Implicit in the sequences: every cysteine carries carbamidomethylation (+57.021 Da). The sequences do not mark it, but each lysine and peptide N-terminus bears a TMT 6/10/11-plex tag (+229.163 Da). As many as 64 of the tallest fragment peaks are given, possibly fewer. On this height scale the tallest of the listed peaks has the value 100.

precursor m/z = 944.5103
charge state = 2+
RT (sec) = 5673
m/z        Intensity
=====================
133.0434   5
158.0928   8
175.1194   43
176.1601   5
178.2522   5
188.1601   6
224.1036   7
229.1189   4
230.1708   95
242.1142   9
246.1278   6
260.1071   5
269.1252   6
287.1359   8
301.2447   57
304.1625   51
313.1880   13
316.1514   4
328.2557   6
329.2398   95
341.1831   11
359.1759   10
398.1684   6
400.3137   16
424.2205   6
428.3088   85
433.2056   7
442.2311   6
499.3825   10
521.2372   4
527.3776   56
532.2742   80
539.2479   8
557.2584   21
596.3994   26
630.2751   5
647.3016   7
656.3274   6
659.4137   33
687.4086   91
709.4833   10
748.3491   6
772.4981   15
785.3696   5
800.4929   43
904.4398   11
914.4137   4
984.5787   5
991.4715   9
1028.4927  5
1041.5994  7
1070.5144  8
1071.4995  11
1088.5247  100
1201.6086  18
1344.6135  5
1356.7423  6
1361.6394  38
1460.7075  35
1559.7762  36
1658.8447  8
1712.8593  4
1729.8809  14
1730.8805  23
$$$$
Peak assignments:
y1 +R	175.1194
y2 +E	304.1625
y3 +E	433.2056
y4 +V	532.2742
y5 +D	647.3016
y6 +T	748.3491
y8 +GV	904.4398
y9 +S	991.4715
y10 +P	1088.5247
y11 +I	1201.6086
y12 +C	1361.6394
y13 +V	1460.7075
y14 +V	1559.7762
b1 +V	329.2398
b2 +V	428.3088
b3 +V	527.3776
b4 +C	687.4086
b5 +I	800.4929
b7 +PS	984.5787
b8 +G	1041.5994
b11 +VTD	1356.7423
y1-NH3	158.0928
y2-NH3	287.1359
y5-NH3	630.2751
y10-H2O	1070.5144
y10-NH3	1071.4995
y12-NH3	1344.6135
a1	301.2447
a2	400.3137
a3	499.3825
a4	659.4137
a5	772.4981
PSG-H2O internal	224.1036
VE internal	229.1189
PSG internal	242.1142
VC internal	260.1071
VTD internal	316.1514
PSGV internal	341.1831
VVC internal	359.1759
PSGVT internal	442.2311
PSGVTD internal	557.2584
C(cam) immonium	133.0434
tag ion	230.1708
Assignment: VVVCIPSGVTDVEER
Est. probability: 99%
Other contenders: none found
PTMs: only the fixed ones; Elemental formula: C78[13C]4H139N20[15N]O27S; Error: +4.5 ppm; Explained intensity: 87%; Bond coverage: 14 of 14; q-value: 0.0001; From protein: Cell shape-determining protein MreB (mreB, B8FZ06); Protein positions: 99-113; Order not fixed by the main ion series: none

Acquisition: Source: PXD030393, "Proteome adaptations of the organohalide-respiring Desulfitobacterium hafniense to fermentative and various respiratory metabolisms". In terms of species, the sample is from Desulfitobacterium hafniense DCB-2. Experimental condition: strain: DCB-2; material: cells; extract: OFF-Gel peptide fraction; fraction: 01. Peptides were generated by digestion with trypsin. Peptides were fragmented with HCD and the spectra were recorded on Orbitrap Fusion Lumos.